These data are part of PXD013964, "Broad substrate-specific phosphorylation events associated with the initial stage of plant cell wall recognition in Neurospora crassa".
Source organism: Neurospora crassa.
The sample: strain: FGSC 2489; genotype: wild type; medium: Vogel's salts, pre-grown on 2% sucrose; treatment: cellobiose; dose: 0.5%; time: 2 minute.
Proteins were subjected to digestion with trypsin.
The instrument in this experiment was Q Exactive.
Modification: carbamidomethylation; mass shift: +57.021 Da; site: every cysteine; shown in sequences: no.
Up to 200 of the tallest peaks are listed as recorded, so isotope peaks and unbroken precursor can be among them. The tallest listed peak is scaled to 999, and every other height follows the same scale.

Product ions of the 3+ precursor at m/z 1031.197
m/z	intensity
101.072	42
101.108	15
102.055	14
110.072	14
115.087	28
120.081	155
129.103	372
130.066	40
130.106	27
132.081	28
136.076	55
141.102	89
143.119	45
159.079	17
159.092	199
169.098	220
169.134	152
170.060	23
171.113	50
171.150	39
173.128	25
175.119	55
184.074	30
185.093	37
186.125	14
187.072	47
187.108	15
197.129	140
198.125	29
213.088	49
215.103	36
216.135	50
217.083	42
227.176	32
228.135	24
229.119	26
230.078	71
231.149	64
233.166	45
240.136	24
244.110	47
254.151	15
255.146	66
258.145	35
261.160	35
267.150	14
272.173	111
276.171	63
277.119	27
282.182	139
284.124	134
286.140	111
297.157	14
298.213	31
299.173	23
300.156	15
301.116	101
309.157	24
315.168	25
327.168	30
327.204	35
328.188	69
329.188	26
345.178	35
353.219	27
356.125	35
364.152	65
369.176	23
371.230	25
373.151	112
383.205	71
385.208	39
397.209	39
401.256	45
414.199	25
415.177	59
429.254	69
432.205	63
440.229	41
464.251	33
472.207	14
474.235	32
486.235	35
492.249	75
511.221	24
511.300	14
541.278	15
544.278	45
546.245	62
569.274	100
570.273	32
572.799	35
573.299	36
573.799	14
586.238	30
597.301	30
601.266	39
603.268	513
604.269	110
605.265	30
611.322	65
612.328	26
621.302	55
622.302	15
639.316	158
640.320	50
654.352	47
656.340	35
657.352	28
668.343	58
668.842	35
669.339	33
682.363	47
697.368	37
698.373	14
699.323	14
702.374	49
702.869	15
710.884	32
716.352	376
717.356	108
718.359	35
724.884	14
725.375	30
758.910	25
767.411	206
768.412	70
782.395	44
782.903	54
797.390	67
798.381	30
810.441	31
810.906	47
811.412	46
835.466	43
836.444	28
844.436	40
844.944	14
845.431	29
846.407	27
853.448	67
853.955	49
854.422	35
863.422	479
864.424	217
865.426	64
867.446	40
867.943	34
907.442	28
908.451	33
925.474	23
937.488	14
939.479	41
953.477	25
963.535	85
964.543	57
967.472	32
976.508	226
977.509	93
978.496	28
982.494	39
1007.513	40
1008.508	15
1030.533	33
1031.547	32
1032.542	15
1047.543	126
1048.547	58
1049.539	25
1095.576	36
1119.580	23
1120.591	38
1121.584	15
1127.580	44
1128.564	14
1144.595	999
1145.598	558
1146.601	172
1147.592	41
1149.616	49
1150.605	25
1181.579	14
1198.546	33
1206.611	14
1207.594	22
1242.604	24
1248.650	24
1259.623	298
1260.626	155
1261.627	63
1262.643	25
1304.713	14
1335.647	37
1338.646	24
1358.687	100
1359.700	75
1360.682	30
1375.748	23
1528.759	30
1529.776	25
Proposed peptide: KSEFFKPVWGEIDGLVDPALFIGNCPR, 0.99
PTMs: only the fixed ones
Chemical formula: C144H215N35O39S
Monoisotopic mass: 3090.5637 Da
Bonds covered: 23 of 26
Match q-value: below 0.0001
Organism: Neurospora crassa
Precursor neutral mass: 3090.569 Da
Stretches of unproven order: K1-S2, P7-V8, G10-E11
Fragment annotation: 101.11 [a1+], 102.06 [immonium E], 120.08 [immonium F], 141.10 [PA-CO internal], 143.12 [GL-CO internal], 159.09 [immonium W], 169.10 [PA internal], 169.13 [PV-CO internal], 171.11 [GL internal], 175.12 [y1+], 185.09 [DP-CO internal], 187.07 [GE internal], 187.11 [VD-CO internal], 197.13 [PV internal], 198.13 [b2-H2O+], 213.09 [DP internal], 215.10 [VD internal], 216.14 [b2+], 217.08 [SE internal], 229.12 [ID internal], 233.17 [LF-CO internal], 244.11 [WG internal], 255.15 [y2-NH3+], 261.16 [LF internal], 272.17 [y2+], 276.17 [FK internal], 277.12 [EF internal], 282.18 [PAL internal], 284.12 [DPA internal], 286.14 [IDG internal], 300.16 [GEI internal], 327.17 [b3-H2O+], 328.19 [LVD internal], 329.19 [LVD internal M+1], 345.18 [b3+], 364.15 [SEF internal], 373.15 [WGE internal], 385.21 [DGLV internal], 397.21 [DPAL internal], 415.18 [y3-NH3+], 429.25 [PALF internal], 432.21 [y3+], 440.23 [PVWG internal], 464.25 [a4+], 474.24 [b4-H2O+], 486.24 [WGEI internal], 492.25 [b4+], 511.22 [SEFF internal], 511.30 [KPVW internal], 546.25 [y4+], 569.27 [PVWGE internal], 570.27 [PVWGE internal M+1], 572.80 [y10++], 573.30 [y10++ M+1], 573.80 [y10++ M+2], 586.24 [y5-NH3+], 603.27 [y5+], 604.27 [y5+ M+1], 611.32 [a5+], 612.33 [a5+ M+1], 621.30 [b5-H2O+], 622.30 [b5-H2O+ M+1], 639.32 [b5+], 640.32 [b5+ M+1], 668.34 [b11++], 668.84 [b11++ M+1], 669.34 [b11++ M+2], 699.32 [y6-NH3+], 716.35 [y6+], 717.36 [y6+ M+1], 718.36 [y6+ M+2], 724.88 [b12++], 767.41 [b6+], 768.41 [b6+ M+1], 782.40 [b13++], 782.90 [b13++ M+1], 810.91 [b14++], 811.41 [b14++ M+1], 846.41 [y7-NH3+], 863.42 [y7+], 864.42 [y7+ M+1], 865.43 [y7+ M+2], 867.45 [b15++], 867.94 [b15++ M+1], 963.54 [b8+], 964.54 [b8+ M+1], 976.51 [y8+], 977.51 [y8+ M+1], 1047.54 [y9+], 1048.55 [y9+ M+1], 1127.58 [y10-NH3+], 1144.60 [y10+], 1145.60 [y10+ M+1], 1146.60 [y10+ M+2], 1149.62 [b9+], 1242.60 [y11-NH3+], 1259.62 [y11+], 1260.63 [y11+ M+1], 1261.63 [y11+ M+2], 1358.69 [y12+], 1359.70 [y12+ M+1]